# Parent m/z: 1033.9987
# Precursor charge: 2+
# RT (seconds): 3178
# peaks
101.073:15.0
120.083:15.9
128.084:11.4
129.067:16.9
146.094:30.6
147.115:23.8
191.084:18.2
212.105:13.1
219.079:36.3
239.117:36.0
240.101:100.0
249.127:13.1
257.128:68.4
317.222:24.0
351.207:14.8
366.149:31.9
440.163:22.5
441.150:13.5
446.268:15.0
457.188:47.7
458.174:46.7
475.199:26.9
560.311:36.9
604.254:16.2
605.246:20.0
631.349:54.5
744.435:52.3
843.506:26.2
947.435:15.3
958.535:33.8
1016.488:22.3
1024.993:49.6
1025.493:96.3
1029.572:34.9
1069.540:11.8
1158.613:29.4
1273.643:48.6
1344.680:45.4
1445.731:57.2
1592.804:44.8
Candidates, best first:
#1 QQW(+31.99)FTADEADVLANEGLK - good
Chemical formula: C90H135N23O33; Theoretical neutral mass: 2065.9593 Da; Mass error: +11.4 ppm; Explained intensity: 83%; Bond coverage: 15 of 17; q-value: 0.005; Precursor neutral mass: 2065.983 Da; Residues whose order the peaks leave open: G16-L17
Interpreted peaks:
m/z 240.10: b2-NH3
m/z 1025.49: precursor-NH3²⁺
m/z 257.13: b2
m/z 1445.73: y14
m/z 631.35: y6
m/z 744.44: y7
m/z 1024.99: precursor-H2O²⁺
m/z 1273.64: y12
m/z 457.19: b3-H2O
m/z 458.17: b3-NH3
m/z 1344.68: y13
m/z 1592.80: y15
m/z 560.31: y5
m/z 239.12: b2-H2O
m/z 1029.57: y10
m/z 958.54: y9
m/z 366.15: int(W(+31.99)F)
m/z 1158.61: y11
m/z 475.20: b3
m/z 843.51: y8
m/z 317.22: y3
m/z 147.12: y1
m/z 605.25: b4-NH3
m/z 604.25: b4-H2O
m/z 120.08: imm(F)
m/z 101.07: a1
m/z 446.27: y4
m/z 249.13: int(FT)

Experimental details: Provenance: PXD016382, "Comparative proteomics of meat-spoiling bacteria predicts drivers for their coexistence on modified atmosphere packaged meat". Sample details: material: bacterial cells; medium: meat simulation medium; time: exponential growth phase. Digested with trypsin. The spectra come from Q Exactive HF-X, and fragmentation was by HCD.